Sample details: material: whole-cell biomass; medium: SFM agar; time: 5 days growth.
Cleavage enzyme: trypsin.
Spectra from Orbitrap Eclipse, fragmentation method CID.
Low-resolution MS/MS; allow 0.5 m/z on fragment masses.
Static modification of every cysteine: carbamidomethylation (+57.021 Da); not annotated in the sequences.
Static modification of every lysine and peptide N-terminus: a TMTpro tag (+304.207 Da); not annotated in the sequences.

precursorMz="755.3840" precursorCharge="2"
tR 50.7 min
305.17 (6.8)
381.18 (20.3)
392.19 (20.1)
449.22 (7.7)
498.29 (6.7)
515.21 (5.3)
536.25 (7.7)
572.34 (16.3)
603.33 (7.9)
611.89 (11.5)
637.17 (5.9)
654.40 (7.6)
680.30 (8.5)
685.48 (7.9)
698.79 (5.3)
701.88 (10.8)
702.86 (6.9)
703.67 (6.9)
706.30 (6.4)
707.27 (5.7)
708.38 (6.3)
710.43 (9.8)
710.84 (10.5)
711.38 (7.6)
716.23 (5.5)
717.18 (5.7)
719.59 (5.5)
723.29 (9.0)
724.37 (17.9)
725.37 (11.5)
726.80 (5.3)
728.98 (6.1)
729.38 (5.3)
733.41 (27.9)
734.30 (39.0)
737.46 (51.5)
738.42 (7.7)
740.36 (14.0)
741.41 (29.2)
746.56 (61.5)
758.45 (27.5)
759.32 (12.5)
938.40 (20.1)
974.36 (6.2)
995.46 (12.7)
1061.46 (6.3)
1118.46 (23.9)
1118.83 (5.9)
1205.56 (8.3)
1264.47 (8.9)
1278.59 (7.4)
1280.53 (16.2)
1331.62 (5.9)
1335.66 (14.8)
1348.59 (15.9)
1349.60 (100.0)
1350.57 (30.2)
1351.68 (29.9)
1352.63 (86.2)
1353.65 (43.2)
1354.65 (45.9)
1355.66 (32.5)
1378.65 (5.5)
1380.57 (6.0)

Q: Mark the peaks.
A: 392.19 [b1], 449.22 [b2], 498.29 [y5-NH3], 515.21 [y5], 536.25 [b3], 572.34 [y6], 724.37 [a5], 734.30 [b5-H2O], 740.36 [y7-H2O], 741.41 [y7-NH3], 746.56 [p-H2O^2], 758.45 [y7], 759.32 [y7+i], 938.40 [b6], 974.36 [y9], 995.46 [b7], 1061.46 [y10], 1118.46 [y11], 1264.47 [b10], 1335.66 [b11]

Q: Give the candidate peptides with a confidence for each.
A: SGSTDWGPTAAR - 0.99

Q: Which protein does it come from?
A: ATPase involved in DNA repair (KY5_1296, A0A291Q4B5), residues 214 to 225.